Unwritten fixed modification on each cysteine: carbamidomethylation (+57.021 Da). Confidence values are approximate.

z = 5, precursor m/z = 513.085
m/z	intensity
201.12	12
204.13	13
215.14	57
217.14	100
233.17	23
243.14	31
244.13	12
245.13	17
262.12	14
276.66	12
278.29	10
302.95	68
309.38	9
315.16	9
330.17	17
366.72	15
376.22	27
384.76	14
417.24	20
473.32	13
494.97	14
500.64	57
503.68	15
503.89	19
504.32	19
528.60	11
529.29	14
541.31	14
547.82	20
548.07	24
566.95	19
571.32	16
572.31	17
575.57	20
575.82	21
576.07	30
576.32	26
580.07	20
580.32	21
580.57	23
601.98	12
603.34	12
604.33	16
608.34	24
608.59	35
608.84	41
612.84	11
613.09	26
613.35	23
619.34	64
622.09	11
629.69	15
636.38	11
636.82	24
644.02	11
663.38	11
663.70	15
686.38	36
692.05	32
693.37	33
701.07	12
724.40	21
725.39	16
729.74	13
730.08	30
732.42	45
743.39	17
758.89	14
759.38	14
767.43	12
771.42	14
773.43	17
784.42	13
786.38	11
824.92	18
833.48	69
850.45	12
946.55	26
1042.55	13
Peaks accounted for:
- y2+, 204.13
- y4+, 376.22
- y5+, 504.32
- y6+, 619.34
- y7+, 732.42
- y7++, 366.72
- y8+, 833.48
- y8++, 417.24
- y9+, 946.55
- y18+++, 629.69
- y19+++, 663.38
- y20+++, 701.07
- y21+++, 730.08
- b2+, 245.13
- b14++, 758.89
- a2+, 217.14
- IES internal, 330.17
Interpretation: MIESLTKDKVQAGDVITIDKATGK
Posterior probability: 0.99
Modified residues: none | Theoretical neutral mass: 2560.3782 Da | Share of listed intensity explained: 29% | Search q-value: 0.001 | Protein match: RuvB-like 2 (RUVBL2, Q9Y230) | Residues: 178-201

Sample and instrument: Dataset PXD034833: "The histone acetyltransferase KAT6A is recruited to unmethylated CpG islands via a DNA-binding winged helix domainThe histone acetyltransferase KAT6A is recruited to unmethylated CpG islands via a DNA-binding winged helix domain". Sample: Homo sapiens. Affinity purification–mass spectrometry to identify interaction partners of the histone acetyltransferase KAT6A. FLAG-HA-tagged wild-type KAT6A, a winged helix WH1 KQ-AA DNA-binding mutant and a FLAG-HA-GFP control were stably expressed in HEK293 cells and immunoprecipitated, in biological triplicates. Conditions of this sample: strain: HEK293; material: cells; extract: FLAG immunoprecipitation. Digest: trypsin. Mass spectrometer Q Exactive HF, fragmentation HCD.